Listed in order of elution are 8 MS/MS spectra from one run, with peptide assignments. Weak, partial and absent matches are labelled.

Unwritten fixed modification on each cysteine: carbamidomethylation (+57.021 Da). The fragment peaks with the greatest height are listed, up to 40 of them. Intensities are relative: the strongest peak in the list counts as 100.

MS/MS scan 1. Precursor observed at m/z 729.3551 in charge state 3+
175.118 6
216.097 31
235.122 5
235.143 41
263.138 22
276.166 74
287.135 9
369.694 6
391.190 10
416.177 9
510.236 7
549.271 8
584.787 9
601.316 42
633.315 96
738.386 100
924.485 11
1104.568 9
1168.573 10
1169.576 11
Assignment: VYSQAEVGSPPM(ox)SVPHLDTR
Match confidence: good
Peak identities:
y1	175.118
int. SQ	216.097
a2	235.143
b2	263.138
y2	276.166
int. SQA	287.135
y6++	369.694
y3	391.190
int. SQAE	416.177
y10++	584.787
y11-CH4SO++	601.316
y11++	633.315
y6	738.386
y8	924.485
y10-CH4SO	1104.568
y10	1168.573
y10 M+1	1169.576

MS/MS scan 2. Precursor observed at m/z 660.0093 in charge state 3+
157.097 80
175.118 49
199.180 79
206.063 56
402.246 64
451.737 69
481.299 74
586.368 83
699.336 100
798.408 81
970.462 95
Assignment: VGASLQHYNPLVDAQTHK
Match confidence: tentative
Peak identities:
b2	157.097
y6	699.336
y7	798.408
b9	970.462

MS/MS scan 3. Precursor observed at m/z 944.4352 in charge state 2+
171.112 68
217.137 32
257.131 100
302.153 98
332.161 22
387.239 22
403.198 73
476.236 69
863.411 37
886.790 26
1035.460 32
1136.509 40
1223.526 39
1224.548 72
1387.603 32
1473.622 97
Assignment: VAMISYSTGDSGSGVDVDK
Match confidence: good
Peak identities:
b2	171.112
b3	302.153
int. AMIS	403.198
y4	476.236
y9	863.411
y11	1035.460
y12	1136.509
y15	1473.622

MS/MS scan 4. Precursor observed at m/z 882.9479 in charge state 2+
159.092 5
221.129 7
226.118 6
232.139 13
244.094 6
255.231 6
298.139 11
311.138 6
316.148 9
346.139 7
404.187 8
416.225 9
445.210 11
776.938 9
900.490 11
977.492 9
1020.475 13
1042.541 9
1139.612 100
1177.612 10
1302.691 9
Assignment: VDTFYPAAGLVQVGDGR
Match confidence: good
Peak identities:
y2	232.139
b3-H2O	298.139
int. FY	311.138
b3	316.148
y4	404.187
b4-H2O	445.210
y9	900.490
y12	1139.612

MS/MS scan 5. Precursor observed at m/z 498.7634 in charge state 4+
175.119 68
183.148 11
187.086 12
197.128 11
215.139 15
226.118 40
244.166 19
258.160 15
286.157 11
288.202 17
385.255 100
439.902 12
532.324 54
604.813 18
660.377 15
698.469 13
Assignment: VWEQVYHHGVPQFPLR
Match confidence: good
Peak identities:
y1	175.119
int. VP	197.128
int. PQ	226.118
a2	258.160
b2	286.157
y2	288.202
y3	385.255
y4	532.324
y5	660.377

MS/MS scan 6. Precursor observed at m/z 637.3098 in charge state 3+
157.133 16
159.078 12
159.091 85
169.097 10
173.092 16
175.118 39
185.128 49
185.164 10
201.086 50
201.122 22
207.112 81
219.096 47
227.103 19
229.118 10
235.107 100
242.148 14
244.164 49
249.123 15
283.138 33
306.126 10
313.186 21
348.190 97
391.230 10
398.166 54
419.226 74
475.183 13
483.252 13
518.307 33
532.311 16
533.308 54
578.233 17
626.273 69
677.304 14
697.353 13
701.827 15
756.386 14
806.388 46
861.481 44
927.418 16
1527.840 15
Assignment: AYIALQPGQDLDFATSAE
Match confidence: good
Peak identities:
y2-H2O	201.086
a2	207.112
y2	219.096
b2	235.107
int. QPG	283.138
y3	306.126
int. ALQ	313.186
b3	348.190
a4	391.230
int. PGQD	398.166
b4	419.226
b5	532.311
int. PGQDLD	626.273

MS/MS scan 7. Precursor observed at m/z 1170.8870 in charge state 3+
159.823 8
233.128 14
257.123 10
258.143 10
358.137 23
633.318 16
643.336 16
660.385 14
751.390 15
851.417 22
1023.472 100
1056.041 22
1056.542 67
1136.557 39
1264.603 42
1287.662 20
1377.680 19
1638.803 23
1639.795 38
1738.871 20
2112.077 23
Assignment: MSGDTGFAYINGADPYLVNFIQIGDFANKDEK
Match confidence: good
Peak identities:
y2-H2O	258.143
int. NGAD	358.137
y5	633.318
y7	851.417
y9	1023.472
y18++	1056.041
y10	1136.557
y11	1264.603
y12	1377.680
y14	1638.803
y14 M+1	1639.795

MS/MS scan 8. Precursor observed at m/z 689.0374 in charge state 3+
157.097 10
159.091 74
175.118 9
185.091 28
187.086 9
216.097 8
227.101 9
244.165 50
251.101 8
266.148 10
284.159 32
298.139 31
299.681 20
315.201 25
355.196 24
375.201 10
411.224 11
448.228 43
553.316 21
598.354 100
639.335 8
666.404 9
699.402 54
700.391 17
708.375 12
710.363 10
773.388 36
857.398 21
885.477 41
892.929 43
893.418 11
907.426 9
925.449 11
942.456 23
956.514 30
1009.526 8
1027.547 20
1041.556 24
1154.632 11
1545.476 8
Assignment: GASPEALLDALAAWTPSVAPK
Match confidence: good
Peak identities:
int. SP-CO	157.097
immonium W	159.091
int. SP	185.091
b3	216.097
int. PE	227.101
y2	244.165
int. PSV-H2O	266.148
int. PSV	284.159
int. PEA	298.139
y6++	299.681
y3	315.201
int. PSVA	355.196
int. PEAL	411.224
y6	598.354
int. PEALLD	639.335
y7	699.402
y8	885.477
b10	925.449
y9	956.514
y10	1027.547

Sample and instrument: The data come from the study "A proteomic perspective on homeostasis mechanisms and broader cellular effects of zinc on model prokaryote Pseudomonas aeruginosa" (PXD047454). This sample is of Pseudomonas aeruginosa PAO1 origin. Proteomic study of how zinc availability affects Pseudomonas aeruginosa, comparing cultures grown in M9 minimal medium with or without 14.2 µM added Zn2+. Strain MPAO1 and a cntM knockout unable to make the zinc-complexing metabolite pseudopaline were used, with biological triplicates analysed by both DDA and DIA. Recorded for this sample: material: cells; medium: M9 minimal medium; time: 16 h (mid-log phase). Digestion of the proteins employed trypsin. Run on Q Exactive.